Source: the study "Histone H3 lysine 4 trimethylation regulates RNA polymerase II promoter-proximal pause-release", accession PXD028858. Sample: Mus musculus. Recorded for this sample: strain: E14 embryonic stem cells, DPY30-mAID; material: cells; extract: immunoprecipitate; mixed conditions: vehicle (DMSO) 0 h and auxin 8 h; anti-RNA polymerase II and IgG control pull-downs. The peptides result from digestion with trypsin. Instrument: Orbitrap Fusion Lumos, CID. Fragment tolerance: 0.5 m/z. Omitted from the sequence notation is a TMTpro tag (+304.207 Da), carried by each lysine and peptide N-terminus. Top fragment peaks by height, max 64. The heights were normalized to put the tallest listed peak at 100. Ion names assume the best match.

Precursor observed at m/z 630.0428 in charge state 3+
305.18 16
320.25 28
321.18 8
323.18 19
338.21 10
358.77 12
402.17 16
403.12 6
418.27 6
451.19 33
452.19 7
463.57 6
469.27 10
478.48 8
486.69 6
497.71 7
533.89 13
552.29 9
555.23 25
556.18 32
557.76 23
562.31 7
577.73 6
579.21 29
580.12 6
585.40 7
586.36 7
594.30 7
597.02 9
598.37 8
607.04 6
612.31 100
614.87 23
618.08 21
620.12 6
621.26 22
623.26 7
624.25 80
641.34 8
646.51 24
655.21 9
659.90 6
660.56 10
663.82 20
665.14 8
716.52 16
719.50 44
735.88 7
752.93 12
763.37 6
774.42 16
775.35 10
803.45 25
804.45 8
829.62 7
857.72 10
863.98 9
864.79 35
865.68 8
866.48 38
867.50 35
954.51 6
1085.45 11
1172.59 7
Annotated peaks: {"451.19": "y1", "579.21": "y2", "716.52": "y3", "358.77": "y3 2+", "803.45": "y4", "402.17": "y4 2+", "557.76": "y7 2+", "614.87": "y8 2+", "735.88": "y10 2+", "418.27": "b1", "660.56": "b3", "774.42": "b4", "486.69": "b6 2+", "1085.45": "b7", "1172.59": "b8", "655.21": "b9 2+", "719.50": "b10 2+", "562.31": "y2-NH3", "954.51": "b6-H2O", "646.51": "b9-H2O 2+", "624.25": "prec-H2O 3+", "452.19": "y1 isotope", "580.12": "y2 isotope", "775.35": "b4 isotope", "804.45": "y4 isotope"}
Candidate sequences:
1. LLENPTISHQK | 0.99
Molecular formula: C72[13C]14H144N18[15N]4O24; Monoisotopic mass: 1887.1075 Da; Precursor mass error: -0.5 ppm; Bonds covered: 8 of 10; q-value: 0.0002; Organism: Mus musculus; Observed mass: 1887.107 Da; Residues whose order the peaks leave open: L2-E3, P5-T6